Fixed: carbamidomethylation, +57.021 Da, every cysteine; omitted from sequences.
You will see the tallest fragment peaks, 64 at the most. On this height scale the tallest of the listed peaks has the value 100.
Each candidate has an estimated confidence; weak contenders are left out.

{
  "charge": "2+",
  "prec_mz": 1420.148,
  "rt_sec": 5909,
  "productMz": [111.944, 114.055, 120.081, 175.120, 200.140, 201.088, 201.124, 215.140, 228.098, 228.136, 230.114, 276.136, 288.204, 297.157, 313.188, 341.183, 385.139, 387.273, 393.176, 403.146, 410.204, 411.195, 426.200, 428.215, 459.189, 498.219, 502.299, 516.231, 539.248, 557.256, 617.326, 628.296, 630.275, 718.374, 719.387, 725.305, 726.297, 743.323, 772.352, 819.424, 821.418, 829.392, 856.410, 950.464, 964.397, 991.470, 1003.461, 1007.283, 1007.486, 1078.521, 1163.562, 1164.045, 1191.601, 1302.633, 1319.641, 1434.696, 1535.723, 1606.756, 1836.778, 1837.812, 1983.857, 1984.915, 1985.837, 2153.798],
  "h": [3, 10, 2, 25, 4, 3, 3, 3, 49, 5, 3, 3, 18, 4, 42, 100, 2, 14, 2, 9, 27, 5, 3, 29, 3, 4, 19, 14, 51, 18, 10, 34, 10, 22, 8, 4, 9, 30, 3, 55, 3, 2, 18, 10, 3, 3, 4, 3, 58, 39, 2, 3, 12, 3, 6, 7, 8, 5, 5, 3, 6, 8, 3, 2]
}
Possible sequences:
1. [+42.0106]-ANISEADIFDDATDQLAGMTTDDVLR (0.99)
Mods: acetylation on the N-terminus
Molecular formula: C118H187N31O48S
Bonds covered: 20 of 25
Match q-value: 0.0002
From protein: AAA+ ATPase domain-containing protein (AXG93_862s1010, A0A176WJA4)
Location: 2-27
Protein's organism: Marchantia polymorpha
Precursor neutral mass: 2838.281 Da
Order taken from the database: F9-T13, D14-Q15
Peak annotations:
b1 114.055
Imm-F 120.081
y1 175.120
internal NI-CO 200.140
internal EA 201.088
internal IS 201.124
b2 228.098
internal NI 228.136
y2 288.204
a3 313.188
b3 341.183
y3 387.273
internal SEAD 403.146
b4-H2O 410.204
b4 428.215
y4 502.299
b5-H2O 539.248
b5 557.256
y5 617.326
b6 628.296
y6 718.374
b7-H2O 725.305
b7-NH3 726.297
b7 743.323
y7 819.424
b8 856.410
y8 950.464
y9 1007.486
y10 1078.521
y11 1191.601
y12-NH3 1302.633
y13 1434.696

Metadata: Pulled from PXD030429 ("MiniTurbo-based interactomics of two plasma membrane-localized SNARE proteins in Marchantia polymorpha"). The sample was obtained from Marchantia polymorpha. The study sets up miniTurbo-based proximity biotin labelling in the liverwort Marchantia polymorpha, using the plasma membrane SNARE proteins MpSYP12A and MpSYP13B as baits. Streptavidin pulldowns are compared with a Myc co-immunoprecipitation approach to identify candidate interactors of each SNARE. Digestion: trypsin. Which instrument and fragmentation? Q Exactive and HCD.